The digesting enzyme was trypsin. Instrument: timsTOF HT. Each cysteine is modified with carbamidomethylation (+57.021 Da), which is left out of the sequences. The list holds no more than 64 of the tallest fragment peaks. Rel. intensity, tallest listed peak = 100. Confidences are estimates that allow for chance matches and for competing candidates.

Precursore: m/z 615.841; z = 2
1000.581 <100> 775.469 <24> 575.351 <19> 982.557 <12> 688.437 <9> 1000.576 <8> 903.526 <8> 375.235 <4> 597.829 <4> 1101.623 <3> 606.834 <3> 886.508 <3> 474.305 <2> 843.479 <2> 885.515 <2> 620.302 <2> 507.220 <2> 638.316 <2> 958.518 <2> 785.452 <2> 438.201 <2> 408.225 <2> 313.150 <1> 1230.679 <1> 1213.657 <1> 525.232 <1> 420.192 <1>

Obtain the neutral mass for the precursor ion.
In daltons, 1229.667, from (m/z − 1.00728) × 2.

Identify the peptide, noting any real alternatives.
ETPQSITVVTR (prob. 0.99)

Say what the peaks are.
375.24: y3+
474.31: y4+
575.35: y5+
688.44: y6+
775.47: y7+
903.53: y8+
1000.58: y9+
1101.62: y10+
885.52: y8-H2O+
886.51: y8-NH3+
982.56: y9-H2O+
438.20: b4-H2O+
525.23: b5-H2O+
638.32: b6-H2O+
606.83: prec-H2O++
313.15: internal PQS

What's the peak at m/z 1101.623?
The signal at m/z 1101.623 is annotated y10+: the last 10 residues (TPQSITVVTR), charge 1+.